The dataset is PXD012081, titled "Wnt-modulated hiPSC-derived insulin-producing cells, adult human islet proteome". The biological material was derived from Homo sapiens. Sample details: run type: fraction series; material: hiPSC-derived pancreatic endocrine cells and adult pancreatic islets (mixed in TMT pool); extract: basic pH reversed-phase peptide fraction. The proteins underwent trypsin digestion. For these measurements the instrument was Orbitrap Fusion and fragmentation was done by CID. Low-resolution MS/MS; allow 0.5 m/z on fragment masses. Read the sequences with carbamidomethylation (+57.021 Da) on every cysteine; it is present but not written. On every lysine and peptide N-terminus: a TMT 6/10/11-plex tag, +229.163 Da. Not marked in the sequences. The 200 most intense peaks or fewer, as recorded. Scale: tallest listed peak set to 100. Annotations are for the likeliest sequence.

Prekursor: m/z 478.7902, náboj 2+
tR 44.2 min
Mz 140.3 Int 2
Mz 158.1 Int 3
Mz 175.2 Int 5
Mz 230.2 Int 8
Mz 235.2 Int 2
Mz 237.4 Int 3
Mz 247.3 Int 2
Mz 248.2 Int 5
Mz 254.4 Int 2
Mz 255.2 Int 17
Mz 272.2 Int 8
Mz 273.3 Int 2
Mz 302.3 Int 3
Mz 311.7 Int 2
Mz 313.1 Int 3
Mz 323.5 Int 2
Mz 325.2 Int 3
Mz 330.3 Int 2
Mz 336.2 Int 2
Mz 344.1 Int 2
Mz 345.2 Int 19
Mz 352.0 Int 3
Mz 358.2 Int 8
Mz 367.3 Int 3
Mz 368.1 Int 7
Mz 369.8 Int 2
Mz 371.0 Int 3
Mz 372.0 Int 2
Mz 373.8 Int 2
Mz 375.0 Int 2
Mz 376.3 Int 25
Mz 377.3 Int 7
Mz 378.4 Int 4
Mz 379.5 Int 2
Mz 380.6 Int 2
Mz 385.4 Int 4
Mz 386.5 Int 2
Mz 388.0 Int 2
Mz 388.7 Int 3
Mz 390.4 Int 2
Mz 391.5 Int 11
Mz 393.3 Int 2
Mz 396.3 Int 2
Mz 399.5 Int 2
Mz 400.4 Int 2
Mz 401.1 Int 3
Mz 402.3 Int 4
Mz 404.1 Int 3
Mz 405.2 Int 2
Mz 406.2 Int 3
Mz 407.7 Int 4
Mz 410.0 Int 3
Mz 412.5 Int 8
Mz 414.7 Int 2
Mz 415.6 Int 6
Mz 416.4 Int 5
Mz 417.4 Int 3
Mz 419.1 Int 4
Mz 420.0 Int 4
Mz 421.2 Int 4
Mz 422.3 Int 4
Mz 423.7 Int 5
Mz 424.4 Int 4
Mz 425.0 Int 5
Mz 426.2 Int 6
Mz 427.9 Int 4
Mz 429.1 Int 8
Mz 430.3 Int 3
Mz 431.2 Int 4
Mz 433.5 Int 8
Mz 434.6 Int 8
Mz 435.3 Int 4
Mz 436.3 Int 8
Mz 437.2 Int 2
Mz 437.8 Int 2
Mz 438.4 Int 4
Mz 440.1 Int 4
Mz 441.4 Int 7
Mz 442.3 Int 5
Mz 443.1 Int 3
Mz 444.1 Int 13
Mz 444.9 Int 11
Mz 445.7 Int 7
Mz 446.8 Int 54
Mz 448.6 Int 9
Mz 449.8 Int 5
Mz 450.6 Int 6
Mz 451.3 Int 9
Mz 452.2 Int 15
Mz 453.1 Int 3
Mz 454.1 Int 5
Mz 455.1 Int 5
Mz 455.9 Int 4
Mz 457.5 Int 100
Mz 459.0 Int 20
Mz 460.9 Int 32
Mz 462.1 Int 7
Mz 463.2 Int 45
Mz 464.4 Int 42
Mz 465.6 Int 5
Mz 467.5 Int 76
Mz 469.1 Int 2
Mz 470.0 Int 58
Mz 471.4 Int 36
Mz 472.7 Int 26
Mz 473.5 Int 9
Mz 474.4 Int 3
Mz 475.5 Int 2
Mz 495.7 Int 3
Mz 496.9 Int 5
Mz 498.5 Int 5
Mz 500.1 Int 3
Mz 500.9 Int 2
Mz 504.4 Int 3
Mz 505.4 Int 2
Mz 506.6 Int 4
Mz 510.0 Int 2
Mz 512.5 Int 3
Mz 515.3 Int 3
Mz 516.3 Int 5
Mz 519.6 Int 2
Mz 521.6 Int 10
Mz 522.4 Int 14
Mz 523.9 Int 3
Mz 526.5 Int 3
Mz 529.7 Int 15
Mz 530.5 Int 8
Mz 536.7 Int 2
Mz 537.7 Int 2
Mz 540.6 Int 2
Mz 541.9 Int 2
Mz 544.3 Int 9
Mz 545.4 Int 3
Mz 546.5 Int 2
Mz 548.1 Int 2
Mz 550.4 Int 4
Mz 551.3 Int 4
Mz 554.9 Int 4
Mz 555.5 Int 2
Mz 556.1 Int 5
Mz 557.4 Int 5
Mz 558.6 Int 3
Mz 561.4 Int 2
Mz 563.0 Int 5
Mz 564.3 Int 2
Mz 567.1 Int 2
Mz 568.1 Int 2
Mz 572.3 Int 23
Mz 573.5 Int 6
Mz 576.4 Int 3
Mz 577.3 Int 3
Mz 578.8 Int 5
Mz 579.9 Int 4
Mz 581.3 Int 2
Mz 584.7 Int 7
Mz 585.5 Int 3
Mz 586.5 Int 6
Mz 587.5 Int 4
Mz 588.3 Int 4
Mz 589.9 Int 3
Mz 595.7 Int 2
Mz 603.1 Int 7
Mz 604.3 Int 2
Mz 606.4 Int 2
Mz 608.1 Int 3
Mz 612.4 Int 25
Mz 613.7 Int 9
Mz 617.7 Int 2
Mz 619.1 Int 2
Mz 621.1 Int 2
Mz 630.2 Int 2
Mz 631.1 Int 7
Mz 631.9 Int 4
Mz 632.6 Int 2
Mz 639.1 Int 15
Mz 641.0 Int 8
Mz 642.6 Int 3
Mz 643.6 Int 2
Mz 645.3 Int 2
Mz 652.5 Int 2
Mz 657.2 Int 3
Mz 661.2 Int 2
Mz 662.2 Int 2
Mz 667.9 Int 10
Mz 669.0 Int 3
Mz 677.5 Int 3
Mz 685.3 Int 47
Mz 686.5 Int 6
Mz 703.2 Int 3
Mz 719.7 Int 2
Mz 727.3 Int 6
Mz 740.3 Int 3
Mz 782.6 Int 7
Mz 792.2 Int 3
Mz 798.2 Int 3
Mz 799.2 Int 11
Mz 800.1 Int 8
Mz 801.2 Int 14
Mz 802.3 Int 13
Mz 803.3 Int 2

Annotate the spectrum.
y1+	175.2
y2-NH3+	255.2
y2+	272.2
b1+	345.2
a3+	431.2
precursor-H2O++	470.0
a4+	544.3
b4+	572.3
b4+ isotope	573.5
y6+	612.4
b5+	685.3
b5+ isotope	686.5

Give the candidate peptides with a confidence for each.
DGGILPR
Certainty: 0.98

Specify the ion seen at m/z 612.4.
m/z 612.4 is assigned as y6+, that is, the last 6 residues (GGILPR), charge 1+.

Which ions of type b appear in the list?
b1, b4 and b5.

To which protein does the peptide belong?
Kinesin-like protein KIF20A (KIF20A, O95235), residues 176 to 182.